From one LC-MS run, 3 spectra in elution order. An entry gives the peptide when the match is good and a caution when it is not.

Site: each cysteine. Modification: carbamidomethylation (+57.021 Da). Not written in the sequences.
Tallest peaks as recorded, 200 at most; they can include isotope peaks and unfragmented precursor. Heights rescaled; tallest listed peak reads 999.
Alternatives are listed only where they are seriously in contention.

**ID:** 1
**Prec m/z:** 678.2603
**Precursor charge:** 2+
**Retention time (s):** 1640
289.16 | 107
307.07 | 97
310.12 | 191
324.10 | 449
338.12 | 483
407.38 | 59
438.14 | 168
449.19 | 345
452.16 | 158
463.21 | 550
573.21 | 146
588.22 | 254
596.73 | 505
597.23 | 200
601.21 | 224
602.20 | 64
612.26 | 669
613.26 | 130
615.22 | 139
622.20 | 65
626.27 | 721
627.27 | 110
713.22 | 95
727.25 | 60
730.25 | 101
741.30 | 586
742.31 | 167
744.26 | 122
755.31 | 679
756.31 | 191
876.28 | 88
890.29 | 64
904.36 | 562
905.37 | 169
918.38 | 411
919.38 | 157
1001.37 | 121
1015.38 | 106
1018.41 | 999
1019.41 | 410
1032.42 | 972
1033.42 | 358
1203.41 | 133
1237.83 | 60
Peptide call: YCNYE[+14.0157]YCNR - 85%; alternatively something else - 15%
Modified residues: methylation on E5; Theoretical neutral mass: 1354.5071 Da; Precursor mass error: -0.7 ppm; Matched intensity: 49%; Species: Plasmodium falciparum
Fragment ions: 289.16 y(2), 449.19 y(3), 612.26 y(4), 755.31 y(5), 918.38 y(6), 1032.42 y(7), 596.73 y(8)++, 324.10 b(2), 438.14 b(3), 601.21 b(4), 744.26 b(5), 588.22 y(8)-NH3++, 573.21 a(4), 597.23 y(8)++ isotope, 613.26 y(4) isotope, 756.31 y(5) isotope, 919.38 y(6) isotope, 1033.42 y(7) isotope

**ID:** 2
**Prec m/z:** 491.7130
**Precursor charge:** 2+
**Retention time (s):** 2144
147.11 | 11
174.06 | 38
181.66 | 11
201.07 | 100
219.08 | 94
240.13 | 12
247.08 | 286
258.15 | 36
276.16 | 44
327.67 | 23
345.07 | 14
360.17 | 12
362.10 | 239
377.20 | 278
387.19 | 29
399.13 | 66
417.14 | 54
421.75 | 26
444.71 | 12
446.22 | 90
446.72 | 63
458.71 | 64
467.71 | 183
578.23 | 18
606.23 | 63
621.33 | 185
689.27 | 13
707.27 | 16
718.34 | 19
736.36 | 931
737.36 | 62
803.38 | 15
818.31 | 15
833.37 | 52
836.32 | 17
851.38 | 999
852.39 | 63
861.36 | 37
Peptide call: MDDMLTEK - 99%
Modified residues: none; Theoretical neutral mass: 981.4147 Da; Precursor mass error: -3.3 ppm; Matched intensity: 80%; Species: Plasmodium falciparum; Cleavage: one end was not made by the enzyme
Fragment ions: 147.11 y(1), 276.16 y(2), 377.20 y(3), 621.33 y(5), 736.36 y(6), 851.38 y(7), 247.08 b(2), 362.10 b(3), 606.23 b(5), 707.27 b(6), 836.32 b(7), 258.15 y(2)-H2O, 718.34 y(6)-H2O, 360.17 y(6)-NH3++, 833.37 y(7)-H2O, 689.27 b(6)-H2O, 219.08 a(2), 578.23 a(5), 737.36 y(6) isotope, 852.39 y(7) isotope

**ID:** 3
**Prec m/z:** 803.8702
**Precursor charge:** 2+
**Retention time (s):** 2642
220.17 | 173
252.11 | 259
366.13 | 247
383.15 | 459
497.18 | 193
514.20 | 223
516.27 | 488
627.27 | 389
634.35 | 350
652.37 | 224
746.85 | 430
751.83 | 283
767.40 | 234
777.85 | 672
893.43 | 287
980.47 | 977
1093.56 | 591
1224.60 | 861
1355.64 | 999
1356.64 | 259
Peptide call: NHMMLSNEQ[+0.9840]FINK - 40%; alternatively NHMMLSNEQFIN[+0.9840]K - 40%; alternatively NHMMLSN[+0.9840]EQFINK - 15%
Localization is not certain.
Species: Plasmodium falciparum
Fragment ions (first sequence): 893.43 y(7), 980.47 y(8), 1093.56 y(9), 1224.60 y(10), 1355.64 y(11), 746.85 y(12)++, 252.11 b(2), 383.15 b(3), 514.20 b(4), 627.27 b(5), 366.13 b(3)-NH3, 1356.64 y(11) isotope

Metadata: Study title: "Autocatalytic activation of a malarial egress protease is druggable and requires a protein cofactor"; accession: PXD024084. Taxonomy: Plasmodium falciparum 3D7. The study examines how the malaria parasite egress protease SERA6 is activated at egress. Internally HA-tagged SERA6 (SERA6-mTAP) was immunoprecipitated from schizonts sampled over the course of egress. Coomassie-stained gel bands were analysed by peptide mapping to define the processed SERA6 species and co-purifying proteins. The sample: material: schizonts (in human erythrocytes); extract: anti-HA immunoprecipitate, SDS-PAGE gel band; fraction: gel band I. The digestion used trypsin. Data were collected with CID fragmentation on Orbitrap Fusion Lumos.